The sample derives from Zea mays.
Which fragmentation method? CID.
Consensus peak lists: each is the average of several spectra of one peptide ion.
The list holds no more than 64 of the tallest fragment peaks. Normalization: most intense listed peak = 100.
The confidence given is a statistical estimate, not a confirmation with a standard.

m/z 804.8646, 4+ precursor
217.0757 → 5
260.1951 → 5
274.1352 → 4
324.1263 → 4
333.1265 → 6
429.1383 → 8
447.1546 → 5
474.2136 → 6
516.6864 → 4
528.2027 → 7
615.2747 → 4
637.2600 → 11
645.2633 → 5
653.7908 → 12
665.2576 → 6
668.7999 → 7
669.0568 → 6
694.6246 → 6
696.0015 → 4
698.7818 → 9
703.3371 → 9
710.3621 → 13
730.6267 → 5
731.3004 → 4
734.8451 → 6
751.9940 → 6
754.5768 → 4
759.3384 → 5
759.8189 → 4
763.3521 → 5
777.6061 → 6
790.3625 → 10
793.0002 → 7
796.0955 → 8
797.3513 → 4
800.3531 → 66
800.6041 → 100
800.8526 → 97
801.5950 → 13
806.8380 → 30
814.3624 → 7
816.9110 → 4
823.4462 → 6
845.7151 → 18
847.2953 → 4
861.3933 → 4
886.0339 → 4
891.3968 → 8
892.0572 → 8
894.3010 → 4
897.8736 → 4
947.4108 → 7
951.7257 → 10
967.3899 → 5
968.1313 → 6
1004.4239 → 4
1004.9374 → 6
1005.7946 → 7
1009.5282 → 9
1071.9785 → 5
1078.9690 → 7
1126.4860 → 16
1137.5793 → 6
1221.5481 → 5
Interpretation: W[Oxidation]DEVHPGKPFDGDDAEHMQWIYSEALK
P(correct): 90%
Formula: C145H202N36O46S
Intensity explained: 59%
Residues whose order the peaks leave open: W1-E3, V4-K8, P9-F10, D11-E16, H17-M18, Y22-A25, L26-K27
Peak assignments: int SE = 217.0757 | y2 = 260.1951 | b5-H2O(2+) = 333.1265 | b3-H2O = 429.1383 | b3 = 447.1546 | b8-H2O(2+) = 474.2136 | b4-H2O = 528.2027 | b11-H2O(2+) = 653.7908 | b5-H2O = 665.2576 | y11(2+) = 703.3371 | y6 = 710.3621 | y12-NH3(2+) = 759.3384 | precursor-H2O(4+) = 800.3531 | precursor-NH3(4+) = 800.6041 | precursor-NH3(4+) isotope = 800.8526 | y7 = 823.4462 | b16-NH3(2+) = 897.8736 | b8-H2O = 947.4108 | y17(2+) = 1004.4239 | y17(2+) isotope = 1004.9374 | y8 = 1009.5282 | y19(2+) = 1126.4860 | y9 = 1137.5793